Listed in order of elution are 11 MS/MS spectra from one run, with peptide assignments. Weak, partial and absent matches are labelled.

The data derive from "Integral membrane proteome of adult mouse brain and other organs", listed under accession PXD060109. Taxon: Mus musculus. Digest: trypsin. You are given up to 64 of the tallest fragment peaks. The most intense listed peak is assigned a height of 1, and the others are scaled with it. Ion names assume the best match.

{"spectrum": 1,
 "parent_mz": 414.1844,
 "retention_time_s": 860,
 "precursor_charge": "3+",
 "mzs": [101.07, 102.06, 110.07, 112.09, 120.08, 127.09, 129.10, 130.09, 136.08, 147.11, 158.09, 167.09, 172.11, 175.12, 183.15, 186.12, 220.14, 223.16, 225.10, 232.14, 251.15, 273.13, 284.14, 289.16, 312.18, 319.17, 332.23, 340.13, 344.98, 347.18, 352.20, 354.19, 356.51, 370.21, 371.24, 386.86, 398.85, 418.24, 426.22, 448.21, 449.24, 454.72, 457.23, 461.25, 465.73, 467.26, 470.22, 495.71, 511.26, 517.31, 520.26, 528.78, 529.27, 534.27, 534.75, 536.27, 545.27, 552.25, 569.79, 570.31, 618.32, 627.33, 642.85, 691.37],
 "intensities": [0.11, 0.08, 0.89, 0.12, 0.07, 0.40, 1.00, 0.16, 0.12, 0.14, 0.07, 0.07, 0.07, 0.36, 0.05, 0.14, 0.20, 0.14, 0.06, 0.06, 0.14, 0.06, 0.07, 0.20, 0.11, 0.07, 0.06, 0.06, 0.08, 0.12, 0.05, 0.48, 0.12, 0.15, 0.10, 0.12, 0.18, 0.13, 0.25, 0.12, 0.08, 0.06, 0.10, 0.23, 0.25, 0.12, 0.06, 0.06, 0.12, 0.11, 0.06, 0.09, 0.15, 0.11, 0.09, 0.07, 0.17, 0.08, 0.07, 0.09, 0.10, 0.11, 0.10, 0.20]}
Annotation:
110.07: immonium H
112.09: immonium R-NH3
158.09: y1-NH3
175.12: y1
223.16: a2
251.15: b2
289.16: y2
426.22: y3
495.71: y7^2
552.25: y8^2
Best candidate: HLC[+47.9847]RPC[+57.0215]HNR
Confidence: probable, 85%
Monoisotopic mass: 1239.5349 Da
Precursor mass error: -2.9 ppm
Bonds covered: 5 of 8

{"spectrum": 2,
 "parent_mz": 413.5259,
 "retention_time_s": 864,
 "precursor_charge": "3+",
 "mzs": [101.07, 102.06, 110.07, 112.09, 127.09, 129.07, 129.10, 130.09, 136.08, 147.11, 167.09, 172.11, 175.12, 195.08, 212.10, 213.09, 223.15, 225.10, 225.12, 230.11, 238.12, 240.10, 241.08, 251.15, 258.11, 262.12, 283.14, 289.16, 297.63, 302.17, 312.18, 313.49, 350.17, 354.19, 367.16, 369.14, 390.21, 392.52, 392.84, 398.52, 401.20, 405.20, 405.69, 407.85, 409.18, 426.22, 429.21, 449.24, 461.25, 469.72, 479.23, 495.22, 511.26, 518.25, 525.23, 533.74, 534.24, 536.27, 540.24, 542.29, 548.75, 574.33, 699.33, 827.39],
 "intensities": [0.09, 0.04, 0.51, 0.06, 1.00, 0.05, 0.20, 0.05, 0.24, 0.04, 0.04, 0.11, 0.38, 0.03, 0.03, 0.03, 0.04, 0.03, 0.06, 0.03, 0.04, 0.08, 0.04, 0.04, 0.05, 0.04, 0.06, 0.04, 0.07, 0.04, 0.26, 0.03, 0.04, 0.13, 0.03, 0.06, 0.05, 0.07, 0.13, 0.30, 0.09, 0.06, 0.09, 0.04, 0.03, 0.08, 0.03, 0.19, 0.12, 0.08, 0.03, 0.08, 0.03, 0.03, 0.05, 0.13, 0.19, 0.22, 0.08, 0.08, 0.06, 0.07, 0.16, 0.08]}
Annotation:
101.07: immonium Q
102.06: immonium E
110.07: immonium H
112.09: immonium R-NH3
127.09: a1
136.08: immonium Y
175.12: y1
225.10: internal-SH
225.12: y3^2
230.11: internal-QE-CO
240.10: internal-QE-H2O
258.11: internal-QE
283.14: b2
312.18: y2
350.17: y5^2
405.20: y6-H2O^2
405.69: y6-NH3^2
407.85: precursor-NH3^3
449.24: y3
469.72: y7-H2O^2
518.25: y4-H2O
533.74: y8-H2O^2
534.24: y8-NH3^2
536.27: y4
540.24: b4
699.33: y5
827.39: y6
Best candidate: [+57.0215]-PQEQYSHHR
Confidence: likely, 75%

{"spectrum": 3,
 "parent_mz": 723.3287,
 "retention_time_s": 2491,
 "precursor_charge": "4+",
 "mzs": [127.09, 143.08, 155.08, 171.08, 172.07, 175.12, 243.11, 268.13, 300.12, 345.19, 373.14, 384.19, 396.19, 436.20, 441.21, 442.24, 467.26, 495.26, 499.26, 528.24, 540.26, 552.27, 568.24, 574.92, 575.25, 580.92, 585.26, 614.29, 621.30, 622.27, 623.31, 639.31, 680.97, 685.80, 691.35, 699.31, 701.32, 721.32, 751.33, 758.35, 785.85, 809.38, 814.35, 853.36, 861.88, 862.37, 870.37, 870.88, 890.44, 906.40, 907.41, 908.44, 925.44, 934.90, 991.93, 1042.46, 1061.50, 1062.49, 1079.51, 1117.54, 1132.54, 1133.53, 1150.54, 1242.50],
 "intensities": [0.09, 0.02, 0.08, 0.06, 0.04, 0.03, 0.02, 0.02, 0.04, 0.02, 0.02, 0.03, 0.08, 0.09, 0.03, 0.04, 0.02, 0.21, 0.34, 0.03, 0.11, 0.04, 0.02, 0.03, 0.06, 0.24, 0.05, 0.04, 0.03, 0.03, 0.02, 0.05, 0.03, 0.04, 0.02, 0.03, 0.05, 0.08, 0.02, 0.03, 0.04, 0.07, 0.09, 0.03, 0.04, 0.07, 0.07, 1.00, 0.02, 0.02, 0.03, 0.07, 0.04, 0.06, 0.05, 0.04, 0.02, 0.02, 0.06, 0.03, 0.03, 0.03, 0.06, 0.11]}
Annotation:
127.09: a2
143.08: internal-P[+15.9949]G-CO
155.08: b2
171.08: internal-P[+15.9949]G
172.07: internal-NG
175.12: y1
243.11: internal-NGA
268.13: b3
300.12: internal-P[+15.9949]GE
345.19: y3
373.14: internal-P[+15.9949]GSD
384.19: internal-P[+15.9949]GVN
396.19: b5
436.20: y9^2
441.21: internal-P[+15.9949]GVNG
442.24: y4
467.26: a6
495.26: b6
499.26: y5
552.27: b7
580.92: y18^3
614.29: y6
621.30: b8-H2O
639.31: b8
685.80: y14^2
701.32: y7
721.32: y15^2
751.33: y24^3
758.35: y8
785.85: y16^2
809.38: b10
814.35: y17^2
861.88: y18-H2O^2
862.37: y18-NH3^2
870.88: y18^2
890.44: b11-H2O
906.40: y19^2
908.44: b11
934.90: y20^2
991.93: y21^2
1042.46: y11
1061.50: b13-H2O
1062.49: b13-NH3
1079.51: b13
1132.54: b14-H2O
1133.53: b14-NH3
1150.54: b14
Best candidate: GPP[+15.9949]GAVGSP[+15.9949]GVNGAP[+15.9949]GEAGRDGNP[+15.9949]GSDGPP[+15.9949]GR
Confidence: likely, 65%

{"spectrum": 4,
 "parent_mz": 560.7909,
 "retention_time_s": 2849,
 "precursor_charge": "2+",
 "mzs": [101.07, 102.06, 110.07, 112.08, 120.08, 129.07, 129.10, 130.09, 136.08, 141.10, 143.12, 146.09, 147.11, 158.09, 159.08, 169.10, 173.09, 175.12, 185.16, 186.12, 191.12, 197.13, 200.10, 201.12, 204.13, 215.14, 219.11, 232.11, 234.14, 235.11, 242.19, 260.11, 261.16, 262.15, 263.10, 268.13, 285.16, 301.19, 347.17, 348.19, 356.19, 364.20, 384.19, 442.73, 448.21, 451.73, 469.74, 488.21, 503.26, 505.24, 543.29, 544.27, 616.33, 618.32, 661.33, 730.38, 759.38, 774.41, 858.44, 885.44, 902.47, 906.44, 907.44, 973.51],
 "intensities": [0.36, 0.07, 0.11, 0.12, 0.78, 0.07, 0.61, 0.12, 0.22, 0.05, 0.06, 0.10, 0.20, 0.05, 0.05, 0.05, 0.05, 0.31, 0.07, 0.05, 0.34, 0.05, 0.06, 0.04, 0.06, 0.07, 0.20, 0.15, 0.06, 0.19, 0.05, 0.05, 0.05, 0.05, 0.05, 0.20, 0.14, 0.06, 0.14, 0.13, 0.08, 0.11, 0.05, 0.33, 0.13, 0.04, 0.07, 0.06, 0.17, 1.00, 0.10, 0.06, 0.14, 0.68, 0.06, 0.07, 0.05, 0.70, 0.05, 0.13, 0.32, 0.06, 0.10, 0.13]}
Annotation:
101.07: immonium Q
102.06: immonium E
120.08: immonium F
158.09: y1-NH3
175.12: y1
191.12: a2
200.10: internal-AQ
219.11: b2
285.16: internal-QK[+27.9949]
347.17: b3
356.19: internal-AQK[+27.9949]
442.73: y8-H2O^2
448.21: y4
488.21: y5-NH3
503.26: b4
505.24: y5
618.32: y6
774.41: y7
885.44: y8-NH3
902.47: y8
973.51: y9
Best candidate: FAQK[+27.9949]IGGSER
Confidence: probable, 90%
Monoisotopic mass: 1119.5673 Da
Precursor mass error: -0.0 ppm
Bonds covered: 7 of 9
From protein: Cysteine and glycine-rich protein 1 (Csrp1, P97315)

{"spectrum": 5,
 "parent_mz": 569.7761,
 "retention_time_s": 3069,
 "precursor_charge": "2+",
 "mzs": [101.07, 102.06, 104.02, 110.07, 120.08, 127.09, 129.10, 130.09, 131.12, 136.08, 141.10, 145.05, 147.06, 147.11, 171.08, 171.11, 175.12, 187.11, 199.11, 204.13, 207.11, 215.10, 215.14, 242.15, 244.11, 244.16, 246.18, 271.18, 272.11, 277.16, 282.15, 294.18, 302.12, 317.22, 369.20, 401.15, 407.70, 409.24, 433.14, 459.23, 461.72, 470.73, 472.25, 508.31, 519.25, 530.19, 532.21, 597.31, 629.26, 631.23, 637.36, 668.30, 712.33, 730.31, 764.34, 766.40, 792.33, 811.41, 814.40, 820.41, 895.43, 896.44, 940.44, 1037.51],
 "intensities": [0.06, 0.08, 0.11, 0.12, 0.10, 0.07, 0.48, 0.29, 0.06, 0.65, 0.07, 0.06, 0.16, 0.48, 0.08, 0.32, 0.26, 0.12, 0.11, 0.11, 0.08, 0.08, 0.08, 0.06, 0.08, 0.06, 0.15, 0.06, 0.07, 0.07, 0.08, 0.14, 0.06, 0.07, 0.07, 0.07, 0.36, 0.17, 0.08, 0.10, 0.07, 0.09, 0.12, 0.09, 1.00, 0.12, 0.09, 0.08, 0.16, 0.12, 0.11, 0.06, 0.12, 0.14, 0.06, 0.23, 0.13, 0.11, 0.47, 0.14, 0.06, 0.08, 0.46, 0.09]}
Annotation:
102.06: immonium E
129.10: y1-H2O
130.09: y1-NH3
136.08: immonium Y
147.11: y1
171.11: a2
199.11: b2
244.11: internal-PC[+71.0371]-CO
246.18: y2
272.11: internal-PC[+71.0371]
401.15: internal-PC[+71.0371]E
409.24: y3
433.14: internal-C[+71.0371]EE
461.72: y7-H2O^2
470.73: y7^2
508.31: y4
519.25: y8^2
530.19: internal-PC[+71.0371]EE
532.21: internal-C[+71.0371]EEV
629.26: internal-PC[+71.0371]EEV
631.23: b5
637.36: y5
730.31: b6
766.40: y6
792.33: internal-PC[+71.0371]EEVY
940.44: y7
Best candidate: TPC[+71.0371]EEVYVK
Confidence: likely, 75%

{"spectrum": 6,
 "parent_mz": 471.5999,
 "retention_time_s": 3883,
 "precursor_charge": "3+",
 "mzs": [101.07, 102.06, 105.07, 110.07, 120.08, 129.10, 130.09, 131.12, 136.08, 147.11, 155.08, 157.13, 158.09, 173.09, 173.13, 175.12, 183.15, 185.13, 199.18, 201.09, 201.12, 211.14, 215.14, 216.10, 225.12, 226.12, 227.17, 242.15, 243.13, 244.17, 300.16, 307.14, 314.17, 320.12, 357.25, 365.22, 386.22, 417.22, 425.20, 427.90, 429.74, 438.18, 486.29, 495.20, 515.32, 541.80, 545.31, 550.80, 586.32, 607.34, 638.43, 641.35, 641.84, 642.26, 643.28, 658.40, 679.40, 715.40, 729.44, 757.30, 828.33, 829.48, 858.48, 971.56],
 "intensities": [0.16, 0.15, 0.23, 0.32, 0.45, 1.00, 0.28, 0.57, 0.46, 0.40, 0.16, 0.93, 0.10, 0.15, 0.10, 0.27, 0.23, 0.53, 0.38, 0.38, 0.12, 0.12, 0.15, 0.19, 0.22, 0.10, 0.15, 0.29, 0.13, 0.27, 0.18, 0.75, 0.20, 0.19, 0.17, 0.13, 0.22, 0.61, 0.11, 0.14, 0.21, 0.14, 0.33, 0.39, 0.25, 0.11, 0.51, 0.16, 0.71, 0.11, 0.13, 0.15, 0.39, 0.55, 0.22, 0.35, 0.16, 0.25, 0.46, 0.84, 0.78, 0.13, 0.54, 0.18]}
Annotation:
101.07: immonium Q
102.06: immonium E
158.09: y1-NH3
175.12: y1
225.12: b2-NH3
242.15: b2
314.17: internal-AEI
365.22: y6^2
425.20: b4-NH3
429.74: y7^2
486.29: y8^2
541.80: y9-H2O^2
545.31: y4
550.80: y9^2
586.32: y10^2
641.35: y11-H2O^2
641.84: y11-NH3^2
658.40: y5
729.44: y6
858.48: y7
971.56: y8
Best candidate: LQAEIEALK[+57.0215]GQR
Confidence: unlikely, 25%

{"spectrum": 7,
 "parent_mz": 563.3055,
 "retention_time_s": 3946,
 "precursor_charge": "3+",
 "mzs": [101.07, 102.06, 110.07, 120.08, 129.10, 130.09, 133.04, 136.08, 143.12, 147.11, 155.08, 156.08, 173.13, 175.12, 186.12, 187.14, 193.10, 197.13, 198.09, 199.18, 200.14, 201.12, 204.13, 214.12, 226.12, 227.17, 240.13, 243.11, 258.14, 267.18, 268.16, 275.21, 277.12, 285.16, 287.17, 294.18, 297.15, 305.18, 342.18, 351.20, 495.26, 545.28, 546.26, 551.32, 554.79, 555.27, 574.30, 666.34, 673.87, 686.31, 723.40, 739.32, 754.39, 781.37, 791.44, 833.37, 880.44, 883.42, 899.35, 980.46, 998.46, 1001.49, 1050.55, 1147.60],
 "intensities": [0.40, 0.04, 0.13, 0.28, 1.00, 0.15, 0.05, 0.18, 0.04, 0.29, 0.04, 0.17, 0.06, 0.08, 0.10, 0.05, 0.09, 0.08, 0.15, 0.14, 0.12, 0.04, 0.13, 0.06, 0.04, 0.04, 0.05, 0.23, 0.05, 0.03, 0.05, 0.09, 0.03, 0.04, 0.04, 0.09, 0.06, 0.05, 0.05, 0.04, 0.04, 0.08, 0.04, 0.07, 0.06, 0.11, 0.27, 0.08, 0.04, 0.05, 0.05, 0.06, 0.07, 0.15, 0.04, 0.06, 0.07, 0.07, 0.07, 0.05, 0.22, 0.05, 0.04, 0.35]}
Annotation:
101.07: a1
102.06: immonium E
120.08: immonium F
129.10: y1-H2O
130.09: y1-NH3
147.11: y1
243.11: b2
268.16: internal-PGL
275.21: y2
285.16: internal-NVA
342.18: b3
551.32: y4
574.30: y10^2
666.34: y5
673.87: y12^2
723.40: y13^2
781.37: y6
791.44: b8-NH3
880.44: y7
1050.55: y9
1147.60: y10
Best candidate: [+57.0215]-ANVAKPGLVDDFEKK
Confidence: likely, 70%

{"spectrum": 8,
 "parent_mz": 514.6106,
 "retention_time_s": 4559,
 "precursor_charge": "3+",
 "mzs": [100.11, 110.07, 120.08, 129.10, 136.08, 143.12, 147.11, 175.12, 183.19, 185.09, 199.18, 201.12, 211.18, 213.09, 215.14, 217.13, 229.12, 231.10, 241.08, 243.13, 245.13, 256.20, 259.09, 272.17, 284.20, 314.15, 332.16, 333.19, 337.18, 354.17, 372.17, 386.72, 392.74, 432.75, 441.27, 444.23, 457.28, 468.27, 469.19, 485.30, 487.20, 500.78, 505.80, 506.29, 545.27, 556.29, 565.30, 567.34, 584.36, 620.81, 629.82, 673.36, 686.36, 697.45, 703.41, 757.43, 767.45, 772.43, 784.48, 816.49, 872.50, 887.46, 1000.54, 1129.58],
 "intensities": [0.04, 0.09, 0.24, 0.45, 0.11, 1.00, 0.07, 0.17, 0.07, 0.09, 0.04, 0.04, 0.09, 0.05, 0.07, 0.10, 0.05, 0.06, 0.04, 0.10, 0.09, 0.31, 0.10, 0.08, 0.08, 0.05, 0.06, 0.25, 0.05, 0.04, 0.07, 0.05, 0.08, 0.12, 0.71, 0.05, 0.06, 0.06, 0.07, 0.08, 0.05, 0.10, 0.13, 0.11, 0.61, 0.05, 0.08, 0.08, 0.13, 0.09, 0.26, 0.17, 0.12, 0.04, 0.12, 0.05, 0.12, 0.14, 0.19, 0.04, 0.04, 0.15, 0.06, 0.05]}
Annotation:
143.12: a1
175.12: y1
185.09: internal-PD-CO
201.12: internal-LD-CO
213.09: internal-PD
215.14: internal-IE-CO
229.12: internal-LD
231.10: internal-EE-CO
241.08: internal-EE-H2O
243.13: internal-IE
256.20: a2
259.09: internal-EE
284.20: b2
333.19: y3
337.18: y6^2
354.17: internal-IEE-H2O
372.17: internal-IEE
386.72: y7^2
444.23: y8^2
487.20: internal-EELD
500.78: y9^2
545.27: y5
556.29: y10-H2O^2
565.30: y10^2
620.81: y11-H2O^2
629.82: y11^2
673.36: y6
686.36: y12^2
772.43: y7
887.46: y8
1000.54: y9
1129.58: y10
Best candidate: [+57.0215]-IIEELDVKPDGTR
Confidence: likely, 80%

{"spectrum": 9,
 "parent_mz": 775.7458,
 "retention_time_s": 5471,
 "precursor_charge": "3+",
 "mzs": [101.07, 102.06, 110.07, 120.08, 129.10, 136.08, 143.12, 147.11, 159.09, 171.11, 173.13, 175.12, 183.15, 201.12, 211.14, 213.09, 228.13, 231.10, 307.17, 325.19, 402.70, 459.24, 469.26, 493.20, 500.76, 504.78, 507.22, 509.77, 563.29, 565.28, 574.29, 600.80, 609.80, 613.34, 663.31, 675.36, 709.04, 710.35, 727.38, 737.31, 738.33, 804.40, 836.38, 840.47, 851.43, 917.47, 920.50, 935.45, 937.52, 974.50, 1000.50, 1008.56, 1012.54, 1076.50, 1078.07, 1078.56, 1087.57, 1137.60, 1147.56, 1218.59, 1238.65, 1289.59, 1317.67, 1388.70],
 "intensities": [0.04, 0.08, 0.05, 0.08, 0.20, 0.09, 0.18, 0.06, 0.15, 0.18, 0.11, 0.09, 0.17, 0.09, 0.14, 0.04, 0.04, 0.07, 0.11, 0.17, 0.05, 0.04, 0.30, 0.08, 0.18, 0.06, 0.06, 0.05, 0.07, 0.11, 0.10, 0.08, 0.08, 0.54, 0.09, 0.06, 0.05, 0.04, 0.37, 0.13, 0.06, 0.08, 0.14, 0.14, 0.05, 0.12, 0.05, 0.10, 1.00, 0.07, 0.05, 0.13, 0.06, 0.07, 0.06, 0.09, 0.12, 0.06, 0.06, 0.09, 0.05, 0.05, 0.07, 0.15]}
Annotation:
102.06: immonium E
110.07: immonium H
143.12: a2
171.11: b2
175.12: y1
183.15: internal-PL-CO
211.14: internal-PL
213.09: internal-TE-H2O
228.13: internal-LN
231.10: internal-TE
307.17: y5^2
325.19: internal-PLN
469.26: y8^2
493.20: internal-PEEH
504.78: y9^2
613.34: y5
663.31: b6
710.35: y6-NH3
727.38: y6
840.47: y7
920.50: y8-NH3
937.52: y8
974.50: b9
1008.56: y9
1078.07: y19^2
1087.57: b10
1137.60: y10
1238.65: y11
1317.67: b12
1388.70: b13
Best candidate: VAPEEHPTLLTEAPLNPK[+27.9949]ANR
Confidence: probable, 90%
Monoisotopic mass: 2324.2125 Da
Precursor mass error: +1.3 ppm
Bonds covered: 11 of 20

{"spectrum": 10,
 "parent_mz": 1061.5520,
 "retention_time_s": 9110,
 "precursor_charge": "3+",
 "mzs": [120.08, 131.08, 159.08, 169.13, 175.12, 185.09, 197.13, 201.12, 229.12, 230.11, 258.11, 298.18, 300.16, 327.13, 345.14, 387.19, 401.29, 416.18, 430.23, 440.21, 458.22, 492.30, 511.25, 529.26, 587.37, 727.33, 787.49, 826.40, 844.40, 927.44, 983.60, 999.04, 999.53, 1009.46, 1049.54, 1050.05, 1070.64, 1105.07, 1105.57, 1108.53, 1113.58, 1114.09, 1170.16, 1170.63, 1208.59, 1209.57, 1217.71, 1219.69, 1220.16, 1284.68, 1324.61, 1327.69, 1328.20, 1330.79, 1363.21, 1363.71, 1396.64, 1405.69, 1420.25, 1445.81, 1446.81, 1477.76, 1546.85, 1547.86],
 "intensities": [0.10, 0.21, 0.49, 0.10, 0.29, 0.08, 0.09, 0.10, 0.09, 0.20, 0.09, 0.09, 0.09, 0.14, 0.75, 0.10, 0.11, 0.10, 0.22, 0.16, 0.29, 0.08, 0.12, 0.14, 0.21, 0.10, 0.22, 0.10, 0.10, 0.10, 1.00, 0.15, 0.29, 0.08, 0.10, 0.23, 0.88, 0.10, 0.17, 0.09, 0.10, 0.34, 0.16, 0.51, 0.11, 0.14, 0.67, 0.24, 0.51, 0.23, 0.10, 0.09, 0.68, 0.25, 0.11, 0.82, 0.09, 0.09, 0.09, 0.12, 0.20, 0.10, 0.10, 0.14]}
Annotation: no ion series assigned
Best candidate: unknown

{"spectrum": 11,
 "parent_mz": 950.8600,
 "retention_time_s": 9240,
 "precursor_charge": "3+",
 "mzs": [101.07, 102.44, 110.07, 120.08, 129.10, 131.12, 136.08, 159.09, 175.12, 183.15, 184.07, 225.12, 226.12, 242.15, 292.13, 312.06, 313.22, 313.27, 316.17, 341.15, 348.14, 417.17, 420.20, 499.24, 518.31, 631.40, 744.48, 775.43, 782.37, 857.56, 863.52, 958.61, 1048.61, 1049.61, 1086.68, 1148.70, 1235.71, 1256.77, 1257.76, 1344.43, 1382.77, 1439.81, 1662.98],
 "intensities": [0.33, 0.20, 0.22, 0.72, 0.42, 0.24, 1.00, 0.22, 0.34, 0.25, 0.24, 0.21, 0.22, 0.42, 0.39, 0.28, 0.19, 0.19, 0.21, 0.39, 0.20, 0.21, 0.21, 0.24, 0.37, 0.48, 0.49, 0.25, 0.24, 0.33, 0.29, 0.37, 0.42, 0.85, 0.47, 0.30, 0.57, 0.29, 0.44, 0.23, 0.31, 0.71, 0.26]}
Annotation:
101.07: immonium Q
159.09: immonium W
175.12: y1
225.12: b2-NH3
242.15: b2
341.15: internal-PQD
518.31: y4
631.40: y5
744.48: y6
857.56: y7
958.61: y8
1256.77: y11
Best candidate: LQPQDWTSLEGPLQGLQTLLLMVLR as its M+1 isotope
Confidence: probable, 90%
Monoisotopic mass: 2848.5521 Da
Bonds covered: 8 of 24
From protein: GPI-anchor transamidase component GPAA1 (Gpaa1, Q9WTK3)